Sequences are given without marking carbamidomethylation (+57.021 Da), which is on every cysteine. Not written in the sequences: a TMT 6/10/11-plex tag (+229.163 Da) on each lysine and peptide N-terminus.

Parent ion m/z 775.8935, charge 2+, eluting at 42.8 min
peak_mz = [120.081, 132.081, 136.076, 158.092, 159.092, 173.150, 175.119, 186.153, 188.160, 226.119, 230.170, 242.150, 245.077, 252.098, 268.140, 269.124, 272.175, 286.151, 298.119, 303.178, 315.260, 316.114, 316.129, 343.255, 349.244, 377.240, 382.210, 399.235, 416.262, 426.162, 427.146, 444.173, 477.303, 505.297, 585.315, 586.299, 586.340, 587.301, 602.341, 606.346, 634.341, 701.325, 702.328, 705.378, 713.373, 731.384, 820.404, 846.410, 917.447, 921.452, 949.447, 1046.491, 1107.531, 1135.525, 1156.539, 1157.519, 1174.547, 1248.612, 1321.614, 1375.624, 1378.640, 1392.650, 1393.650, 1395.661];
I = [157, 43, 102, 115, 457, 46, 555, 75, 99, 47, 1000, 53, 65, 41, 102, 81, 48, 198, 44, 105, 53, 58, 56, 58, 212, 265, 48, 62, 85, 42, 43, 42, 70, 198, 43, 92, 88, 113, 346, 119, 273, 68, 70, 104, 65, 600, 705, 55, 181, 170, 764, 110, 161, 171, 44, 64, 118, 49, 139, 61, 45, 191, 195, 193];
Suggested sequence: FQEADEWLQR
How sure: 99%
Alternative assignments: none in contention
Mods: only the fixed ones
Chemical formula: C67[13C]4H104N17[15N]O21
Share of listed intensity explained: 78%
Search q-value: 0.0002
Protein match: Spectrin repeat containing nuclear envelope protein 1 (Syne1, A0ABK0LEP2)
Organism: Rattus norvegicus
Neutral mass: 1549.772 Da
Residues whose order the peaks leave open: none
Peak annotations: F immonium at 120.081 | y1-NH3 at 158.092 | W immonium at 159.092 | y1 at 175.119 | tag ion at 230.170 | int(LQ) at 242.150 | int(DE) at 245.077 | y2-NH3 at 286.151 | int(EW-H2O) at 298.119 | y2 at 303.178 | int(EAD) at 316.114 | int(EW) at 316.129 | a1 at 349.244 | b1 at 377.240 | y3-NH3 at 399.235 | y3 at 416.262 | int(QEAD) at 444.173 | a2 at 477.303 | b2 at 505.297 | y4-NH3 at 585.315 | y4 at 602.341 | a3 at 606.346 | b3 at 634.341 | b4 at 705.378 | y5-H2O at 713.373 | y5 at 731.384 | b5 at 820.404 | y6 at 846.410 | y7 at 917.447 | a6 at 921.452 | b6 at 949.447 | y8 at 1046.491 | a7 at 1107.531 | b7 at 1135.525 | y9-H2O at 1156.539 | y9-NH3 at 1157.519 | y9 at 1174.547 | b8 at 1248.612

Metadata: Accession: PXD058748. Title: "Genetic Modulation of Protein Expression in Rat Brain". The sample was sourced from Rattus norvegicus. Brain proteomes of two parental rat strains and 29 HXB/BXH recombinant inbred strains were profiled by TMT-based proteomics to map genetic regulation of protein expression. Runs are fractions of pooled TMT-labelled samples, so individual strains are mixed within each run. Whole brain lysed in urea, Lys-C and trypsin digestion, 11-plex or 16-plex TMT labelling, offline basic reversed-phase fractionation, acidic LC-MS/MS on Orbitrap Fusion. Sample details: material: whole brain. Proteolysis: trypsin. Fragment spectra were generated by HCD and measured on Orbitrap Fusion.